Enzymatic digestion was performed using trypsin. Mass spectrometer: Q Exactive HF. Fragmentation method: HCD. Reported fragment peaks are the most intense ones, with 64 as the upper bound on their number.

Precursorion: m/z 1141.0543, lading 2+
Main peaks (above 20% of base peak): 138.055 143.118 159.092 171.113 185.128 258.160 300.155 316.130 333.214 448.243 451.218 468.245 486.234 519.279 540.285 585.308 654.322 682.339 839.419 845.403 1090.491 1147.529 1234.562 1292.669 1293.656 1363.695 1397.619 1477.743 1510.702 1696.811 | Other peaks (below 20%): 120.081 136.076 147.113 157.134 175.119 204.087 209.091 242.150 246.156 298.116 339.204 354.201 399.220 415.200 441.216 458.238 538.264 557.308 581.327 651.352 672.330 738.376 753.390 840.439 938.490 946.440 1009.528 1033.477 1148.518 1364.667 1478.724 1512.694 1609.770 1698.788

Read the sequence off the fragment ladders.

In neutral form, the 2+ precursor at m/z 1141.0543 has a mass of 2280.094 Da.

We read the y series from the C-terminus, starting from water plus a proton (19.018):
y1 147.113: +128.095 = K
y3 333.214: +186.101 = possibly S + V
y4 448.243: +115.029 = D
y5 519.279: +71.036 = A
y6 682.339: +163.060 = Y
y7 845.403: +163.064 = Y
y8 946.440: +101.037 = T
y9 1033.477: +87.037 = S
y10 1090.491: +57.014 = G
y11 1147.529: +57.038 = G
y12 1234.562: +87.033 = S
y13 1397.619: +163.057 = Y
y14 1510.702: +113.083 = L/I
y15 1609.770: +99.068 = V
y16 1696.811: +87.041 = S
The last y ion falls 584.29 short of MH+, which corresponds to a gap (residues unknown)

From a start of one proton (1.007), the b ions read from the N-terminal end:
b2 171.113: +170.106 = possibly A + V, or G + L/I
b3 300.155: +129.042 = E
b4 486.234: +186.079 = W
b5 585.308: +99.074 = V
b6 672.330: +87.022 = S

Combined: [170.106]EWVSVLYSGGSTYYAD[186.101]K. These steps give only the mass of each gap. I and L are not distinguished.

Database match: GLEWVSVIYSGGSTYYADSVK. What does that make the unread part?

170.106 = GL (calculated 170.106)
186.101 = SV (calculated 186.100)
Its calculated mass is 2280.095 Da, and the precursor gives 2280.094.

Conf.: 99%
Annotated peaks:
mz,ion
136.08,imm Y
143.12,a2
147.11,y1
159.09,imm W
171.11,b2
298.12,internal EW-18
300.16,b3
316.13,internal EW
333.21,y3
415.20,internal EWV
448.24,y4
458.24,a4
486.23,b4
519.28,y5
557.31,a5
585.31,b5
654.32,b6-18
672.33,b6
682.34,y6
753.39,b7-18
845.40,y7
946.44,y8
1033.48,y9
1090.49,y10
1147.53,y11
1234.56,y12
1397.62,y13
1510.70,y14
1609.77,y15
1696.81,y16